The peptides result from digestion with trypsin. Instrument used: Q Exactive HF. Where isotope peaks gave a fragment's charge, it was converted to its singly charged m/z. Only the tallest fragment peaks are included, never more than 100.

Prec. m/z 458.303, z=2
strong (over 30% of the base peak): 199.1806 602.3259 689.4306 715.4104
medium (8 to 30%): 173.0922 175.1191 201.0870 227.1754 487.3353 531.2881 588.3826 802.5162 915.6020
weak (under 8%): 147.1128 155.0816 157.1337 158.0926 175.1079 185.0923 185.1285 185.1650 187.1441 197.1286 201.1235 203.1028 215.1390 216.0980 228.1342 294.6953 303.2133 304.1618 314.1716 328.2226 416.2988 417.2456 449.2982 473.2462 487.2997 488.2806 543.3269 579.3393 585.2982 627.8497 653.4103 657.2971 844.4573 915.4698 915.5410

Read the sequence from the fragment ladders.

Neutral precursor mass: 914.591 Da, from m/z 458.303 at charge 2+.

y ladder, read from the C-terminal end, beginning with water plus a proton (19.018):
y1 175.1191: +156.1013 = R
y2 303.2133: +128.0942 = K
y3 416.2988: +113.0855 = L/I
y4 487.3353: +71.0365 = A
y5 588.3826: +101.0473 = T
y6 689.4306: +101.0480 = T
y7 802.5162: +113.0856 = L/I
Interval from the last y ion to the full peptide (MH+): 113.08 = L/I

b ions read from the N-terminal end; the starting point is a proton (1.007):
b2 227.1754: +226.1681 = a mass that would fit L/I + L/I
b3 328.2226: +101.0472 = T

So the match is LITTALKR, and its mass works out to 914.591 Da. Telling L from I takes more than these masses.

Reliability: 99%
Interpreted peaks: 155.0816 -> internal TA-H2O; 157.1337 -> internal AL-CO; 158.0926 -> y1-NH3; 173.0922 -> internal TA; 175.1079 -> internal TT-CO; 175.1191 -> y1; 185.0923 -> internal TT-H2O; 185.1285 -> internal AL; 187.1441 -> internal IT-CO; 197.1286 -> internal IT-H2O; 199.1806 -> a2; 203.1028 -> internal TT; 215.1390 -> internal IT; 227.1754 -> b2; 294.6953 -> y5(2+); 303.2133 -> y2; 328.2226 -> b3; 416.2988 -> y3; 449.2982 -> precursor-H2O(2+); 487.3353 -> y4; 588.3826 -> y5; 689.4306 -> y6; 802.5162 -> y7; 915.6020 -> precursor